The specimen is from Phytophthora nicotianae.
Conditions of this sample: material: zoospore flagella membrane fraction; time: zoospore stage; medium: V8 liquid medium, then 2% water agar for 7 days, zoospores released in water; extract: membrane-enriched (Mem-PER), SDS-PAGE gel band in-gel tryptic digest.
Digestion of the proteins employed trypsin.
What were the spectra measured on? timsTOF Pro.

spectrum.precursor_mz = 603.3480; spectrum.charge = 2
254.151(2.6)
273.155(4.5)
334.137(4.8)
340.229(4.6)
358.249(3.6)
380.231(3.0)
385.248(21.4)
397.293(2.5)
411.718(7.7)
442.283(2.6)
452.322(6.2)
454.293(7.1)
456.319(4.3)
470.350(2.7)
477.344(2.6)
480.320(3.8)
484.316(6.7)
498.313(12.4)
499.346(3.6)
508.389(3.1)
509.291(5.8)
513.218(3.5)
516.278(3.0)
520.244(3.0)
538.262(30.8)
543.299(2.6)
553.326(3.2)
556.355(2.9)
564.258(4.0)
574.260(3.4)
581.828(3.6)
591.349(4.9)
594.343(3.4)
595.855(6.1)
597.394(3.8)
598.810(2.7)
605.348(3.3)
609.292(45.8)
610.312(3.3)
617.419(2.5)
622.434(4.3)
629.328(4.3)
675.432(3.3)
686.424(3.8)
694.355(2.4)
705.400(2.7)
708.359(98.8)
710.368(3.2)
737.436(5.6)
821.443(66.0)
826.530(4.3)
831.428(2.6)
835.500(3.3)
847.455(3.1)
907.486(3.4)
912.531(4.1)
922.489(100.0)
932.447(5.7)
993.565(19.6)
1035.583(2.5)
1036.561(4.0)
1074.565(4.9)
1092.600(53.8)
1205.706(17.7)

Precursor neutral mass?
That works out to 1204.681 Da: (m/z − 1.00728) × 2.

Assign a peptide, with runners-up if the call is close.
LGLTLVAFDEK - high

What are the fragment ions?
609.292 is y5, 708.359 is y6, 821.443 is y7, 922.489 is y8, 1035.583 is y9, 1092.600 is y10, 385.248 is b4, 597.394 is b6, 520.244 is y4-H2O, 509.291 is y9-H2O^2, 480.320 is b5-H2O, 912.531 is b9-H2O, 594.343 is prec-H2O^2

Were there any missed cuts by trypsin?
No missed sites.

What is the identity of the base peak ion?
Assignment for m/z 922.489: y8, i.e. the last 8 residues (TLVAFDEK), charge 1+.